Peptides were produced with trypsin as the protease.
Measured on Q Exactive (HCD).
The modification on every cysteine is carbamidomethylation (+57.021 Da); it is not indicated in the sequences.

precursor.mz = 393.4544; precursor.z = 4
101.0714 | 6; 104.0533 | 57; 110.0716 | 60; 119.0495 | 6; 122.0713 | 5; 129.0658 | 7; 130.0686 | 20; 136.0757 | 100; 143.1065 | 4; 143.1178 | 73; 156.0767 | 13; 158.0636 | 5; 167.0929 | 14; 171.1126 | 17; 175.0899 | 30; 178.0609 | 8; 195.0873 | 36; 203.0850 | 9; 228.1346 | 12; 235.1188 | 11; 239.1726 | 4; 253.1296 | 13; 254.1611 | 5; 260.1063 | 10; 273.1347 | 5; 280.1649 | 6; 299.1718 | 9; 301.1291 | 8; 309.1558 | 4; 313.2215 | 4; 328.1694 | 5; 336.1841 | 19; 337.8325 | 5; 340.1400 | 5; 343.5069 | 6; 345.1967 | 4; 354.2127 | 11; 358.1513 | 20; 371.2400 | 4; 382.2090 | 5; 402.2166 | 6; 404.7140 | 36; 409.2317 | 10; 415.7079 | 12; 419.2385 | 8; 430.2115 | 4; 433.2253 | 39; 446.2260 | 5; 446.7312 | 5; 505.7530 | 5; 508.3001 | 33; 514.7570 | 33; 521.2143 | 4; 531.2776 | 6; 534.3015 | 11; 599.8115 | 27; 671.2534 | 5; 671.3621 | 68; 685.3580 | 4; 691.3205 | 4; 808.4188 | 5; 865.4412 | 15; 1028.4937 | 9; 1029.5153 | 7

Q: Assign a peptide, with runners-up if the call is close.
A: MAGLGLYGHYVRPH
ID confidence: almost certain, 99%
Other candidates: nothing close

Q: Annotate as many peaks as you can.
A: 101.0714: int(AG-CO), 104.0533: imm(M), 110.0716: imm(H), 129.0658: int(AG), 136.0757: imm(Y), 143.1178: int(GL-CO), 156.0767: y1, 167.0929: int(GH-CO), 171.1126: int(GL), 175.0899: a2, 195.0873: int(GH), 203.0850: b2, 228.1346: int(GLG), 235.1188: y2-H2O, 253.1296: y2, 254.1611: int(RP), 260.1063: b3, 273.1347: int(HY-CO), 299.1718: int(AGLG), 301.1291: int(HY), 336.1841: y5(2+), 343.5069: y8(3+), 358.1513: int(YGH), 402.2166: a5, 404.7140: y6(2+), 409.2317: y3, 419.2385: int(YVR), 430.2115: b5, 433.2253: y7(2+), 508.3001: y4, 514.7570: y8(2+), 521.2143: int(YGHY), 599.8115: y10(2+), 671.3621: y5, 808.4188: y6, 865.4412: y7

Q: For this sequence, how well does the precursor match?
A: The error is +0.7 ppm, given a calculated m/z of 393.4541.

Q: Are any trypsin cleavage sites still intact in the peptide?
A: Zero.

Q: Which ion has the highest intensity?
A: m/z 136.0757 is due to imm(Y), that is, the immonium ion of tyrosine.